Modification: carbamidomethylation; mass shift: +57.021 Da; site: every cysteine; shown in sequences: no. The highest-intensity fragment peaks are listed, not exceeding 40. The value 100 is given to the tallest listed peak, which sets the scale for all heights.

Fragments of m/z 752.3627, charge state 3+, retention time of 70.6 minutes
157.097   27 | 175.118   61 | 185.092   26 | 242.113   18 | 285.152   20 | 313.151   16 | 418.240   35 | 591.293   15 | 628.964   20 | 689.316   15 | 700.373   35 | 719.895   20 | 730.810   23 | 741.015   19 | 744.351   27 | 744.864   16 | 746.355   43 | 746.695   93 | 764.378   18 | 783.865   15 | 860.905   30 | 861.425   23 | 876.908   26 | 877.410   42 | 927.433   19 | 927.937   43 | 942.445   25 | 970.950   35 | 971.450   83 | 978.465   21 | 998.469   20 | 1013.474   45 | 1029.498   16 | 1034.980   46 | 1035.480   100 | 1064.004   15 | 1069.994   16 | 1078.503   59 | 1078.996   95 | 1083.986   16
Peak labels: {"175.118": "y1+", "700.373": "y5+", "746.355": "precursor-H2O+++", "746.695": "precursor-H2O+++ iso1", "942.445": "y15++", "1013.474": "y17++", "1029.498": "y8+", "1064.004": "y18++"}
Candidate sequences:
1) QTAAYGHFGRHDVDLPWER (prob. 0.90)
Modifications: none; Chemical formula: C101H143N31O29; Matched intensity: 25%; Protein's organism: Bacillus atrophaeus; Neutral mass: 2254.066 Da

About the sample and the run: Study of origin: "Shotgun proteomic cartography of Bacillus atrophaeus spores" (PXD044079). The sample comes from Bacillus atrophaeus ATCC 9372. Proteolytic enzyme: trypsin. The spectra were recorded on Q Exactive HF.